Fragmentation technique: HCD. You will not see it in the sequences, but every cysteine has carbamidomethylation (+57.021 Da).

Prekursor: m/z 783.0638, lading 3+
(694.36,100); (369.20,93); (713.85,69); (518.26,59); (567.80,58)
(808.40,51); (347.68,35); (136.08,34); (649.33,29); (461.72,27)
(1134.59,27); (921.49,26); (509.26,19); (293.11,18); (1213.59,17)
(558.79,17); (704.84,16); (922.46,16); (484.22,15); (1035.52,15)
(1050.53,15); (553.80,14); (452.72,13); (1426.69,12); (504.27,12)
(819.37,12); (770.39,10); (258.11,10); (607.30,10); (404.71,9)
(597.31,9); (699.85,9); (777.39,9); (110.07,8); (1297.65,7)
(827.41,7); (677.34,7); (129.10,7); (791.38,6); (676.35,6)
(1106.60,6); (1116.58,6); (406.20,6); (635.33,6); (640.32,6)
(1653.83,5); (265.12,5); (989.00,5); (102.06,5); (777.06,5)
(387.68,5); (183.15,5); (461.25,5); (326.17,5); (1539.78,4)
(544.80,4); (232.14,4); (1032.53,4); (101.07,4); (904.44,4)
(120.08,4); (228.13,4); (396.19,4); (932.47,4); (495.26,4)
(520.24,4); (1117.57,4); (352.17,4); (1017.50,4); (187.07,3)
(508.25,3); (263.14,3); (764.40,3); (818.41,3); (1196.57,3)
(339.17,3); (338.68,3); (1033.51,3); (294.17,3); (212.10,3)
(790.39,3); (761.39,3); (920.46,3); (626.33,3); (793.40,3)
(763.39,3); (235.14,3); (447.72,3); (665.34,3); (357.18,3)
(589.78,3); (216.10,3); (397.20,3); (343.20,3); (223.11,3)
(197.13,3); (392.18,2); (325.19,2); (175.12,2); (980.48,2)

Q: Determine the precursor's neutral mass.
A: With 1.00728 as the proton mass, (m/z − 1.00728) × 3 = 2346.170 Da.

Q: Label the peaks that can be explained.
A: 694.36 is y6, 369.20 is y3, 713.85 is b12++, 518.26 is b9++, 567.80 is b10++, 808.40 is y7, 347.68 is y6++, 136.08 is immonium Y, 649.33 is b11++, 461.72 is b8++, 1134.59 is b10, 921.49 is y8, 509.26 is b9-H2O++, 293.11 is int(YE), 1213.59 is y10, 558.79 is b10-H2O++, 704.84 is b12-H2O++, 484.22 is y4, 1035.52 is b9, 1050.53 is y9, 452.72 is b8-H2O++, 1426.69 is b12, 770.39 is b13++, 258.11 is b3, 607.30 is y10++, 404.71 is y7++, 597.31 is y5, 777.39 is parent-NH3+++, 110.07 is immonium H, 1297.65 is b11, 827.41 is b14++, 677.34 is y6-NH3, 791.38 is y7-NH3, 676.35 is y6-H2O, 1106.60 is a10, 1116.58 is b10-H2O, 406.20 is int(YEL), 640.32 is b11-H2O++, 1653.83 is b14, 265.12 is int(YE-CO), 989.00 is y16++, 102.06 is a1, 777.06 is parent-H2O+++, 461.25 is y8++, 326.17 is int(PLD), 1539.78 is b13, 232.14 is y2, 228.13 is int(LN), 396.19 is y7-NH3++, 520.24 is int(YELN), 1117.57 is b10-NH3, 352.17 is y3-NH3, 1017.50 is b9-H2O, 187.07 is b2, 508.25 is b5, 263.14 is int(VY), 818.41 is b14-H2O++, 1196.57 is y10-NH3, 339.17 is y6-NH3++, 338.68 is y6-H2O++, 1033.51 is y9-NH3, 294.17 is int(HR), 212.10 is int(NP), 790.39 is y7-H2O, 761.39 is b13-H2O++, 793.40 is b7, 235.14 is int(VY-CO), 357.18 is int(ELN), 397.20 is b7++, 392.18 is int(VYE), 325.19 is int(LNP), 980.48 is y16-NH3++

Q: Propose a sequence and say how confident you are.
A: EGAIHREELVYELNPLDHRG [99%]

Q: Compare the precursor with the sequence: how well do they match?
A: Error in ppm: -0.9 (calculated m/z 783.0645).

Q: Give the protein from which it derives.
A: Complement C4-A (C4A, P0C0L4), residues 936 to 955 (shared; other genes: 1).

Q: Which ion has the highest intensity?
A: m/z 694.36 is labelled y6, which refers to the last 6 residues (PLDHRG), charge 1+.

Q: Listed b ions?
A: b2, b3, b5, b7, b8, b9, b10, b11, b12, b13 and b14.